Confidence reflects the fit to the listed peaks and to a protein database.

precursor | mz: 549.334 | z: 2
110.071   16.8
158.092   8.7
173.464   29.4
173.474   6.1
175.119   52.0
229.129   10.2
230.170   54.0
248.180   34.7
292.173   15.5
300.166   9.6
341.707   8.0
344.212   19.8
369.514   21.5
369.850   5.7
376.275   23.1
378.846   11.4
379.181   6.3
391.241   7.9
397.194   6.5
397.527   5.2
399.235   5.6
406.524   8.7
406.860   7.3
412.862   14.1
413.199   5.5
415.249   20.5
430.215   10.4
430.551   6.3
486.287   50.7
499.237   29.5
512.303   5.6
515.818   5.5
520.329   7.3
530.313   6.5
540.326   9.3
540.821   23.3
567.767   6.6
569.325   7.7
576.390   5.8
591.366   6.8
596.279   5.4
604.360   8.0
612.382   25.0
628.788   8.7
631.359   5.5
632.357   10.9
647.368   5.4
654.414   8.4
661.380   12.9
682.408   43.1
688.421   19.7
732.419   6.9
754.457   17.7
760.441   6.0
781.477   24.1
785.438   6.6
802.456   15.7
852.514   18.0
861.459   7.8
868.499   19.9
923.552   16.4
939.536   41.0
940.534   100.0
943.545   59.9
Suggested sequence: [TMT6plex]-NAAPVVAAR
Certainty: 0.99
Also possible: none found
Calculated mass: 1096.6556 Da
Intensity explained: 38%
Bonds covered: 7 of 8
Protein: ATP synthase subunit alpha (CTHT_0073120, G0SHR7)
Residues: 26-34
Neutral mass: 1096.653 Da
Interpreted peaks:
158.092 y1-NH3
175.119 y1
229.129 y2-NH3
230.170 whole tag
300.166 y3-NH3
344.212 b1
399.235 y4-NH3
415.249 b2
486.287 b3
540.326 parent-H2O++
540.821 parent-NH3++
612.382 y6
654.414 a5
682.408 b5
754.457 y8
781.477 b6
852.514 b7
923.552 b8

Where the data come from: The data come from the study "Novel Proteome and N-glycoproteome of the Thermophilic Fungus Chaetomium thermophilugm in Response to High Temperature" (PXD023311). Sample source (organism): Thermochaetoides thermophila. Digested with trypsin. The fragmentation method was HCD, and the measurements were made on Q Exactive Plus.